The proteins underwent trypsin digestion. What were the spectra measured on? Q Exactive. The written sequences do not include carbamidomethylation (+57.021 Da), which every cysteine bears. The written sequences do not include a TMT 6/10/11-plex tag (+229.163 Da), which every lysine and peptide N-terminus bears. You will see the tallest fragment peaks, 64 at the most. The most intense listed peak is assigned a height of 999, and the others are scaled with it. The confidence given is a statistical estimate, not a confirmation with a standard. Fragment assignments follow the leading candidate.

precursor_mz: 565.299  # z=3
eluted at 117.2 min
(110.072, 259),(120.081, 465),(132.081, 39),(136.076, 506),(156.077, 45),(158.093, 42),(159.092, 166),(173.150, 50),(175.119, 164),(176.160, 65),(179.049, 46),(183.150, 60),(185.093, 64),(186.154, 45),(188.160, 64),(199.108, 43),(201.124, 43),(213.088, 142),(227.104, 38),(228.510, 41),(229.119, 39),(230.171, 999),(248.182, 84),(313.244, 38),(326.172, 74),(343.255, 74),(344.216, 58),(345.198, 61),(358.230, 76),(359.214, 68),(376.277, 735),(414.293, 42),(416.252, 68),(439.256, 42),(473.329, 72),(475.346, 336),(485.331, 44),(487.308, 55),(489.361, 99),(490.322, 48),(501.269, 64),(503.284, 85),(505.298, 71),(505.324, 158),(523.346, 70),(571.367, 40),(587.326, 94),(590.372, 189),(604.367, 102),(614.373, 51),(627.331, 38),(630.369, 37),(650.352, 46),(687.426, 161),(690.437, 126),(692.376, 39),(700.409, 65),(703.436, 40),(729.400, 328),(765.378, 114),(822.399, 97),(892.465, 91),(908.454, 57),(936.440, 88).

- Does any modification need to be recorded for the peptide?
  No, none to report.

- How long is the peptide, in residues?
  Length: 11 residues.

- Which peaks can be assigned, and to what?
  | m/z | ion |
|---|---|
| 376.277 | y1 |
| 475.346 | y2 |
| 590.372 | y3 |
| 687.426 | y4 |
| 344.216 | y4^2 |
| 416.252 | b1 |
| 503.284 | b2 |
| 650.352 | b3 |
| 765.378 | b4 |
| 822.399 | b5 |
| 936.440 | b6 |
| 908.454 | a6 |
| 120.081 | Imm-F |
| 159.092 | Imm-W |
| 230.171 | intact tag |

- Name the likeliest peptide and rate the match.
  1) WSFDGNAPDVK	99%

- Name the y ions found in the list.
  y1, y2, y3 and y4.

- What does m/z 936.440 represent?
  m/z 936.440 corresponds to b6, i.e. the first 6 residues (WSFDGN), charge 1+.

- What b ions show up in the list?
  b1, b2, b3, b4, b5 and b6.

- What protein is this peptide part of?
  Squalene synthase ERG9 (ERG9, P29704), residues 108 to 118.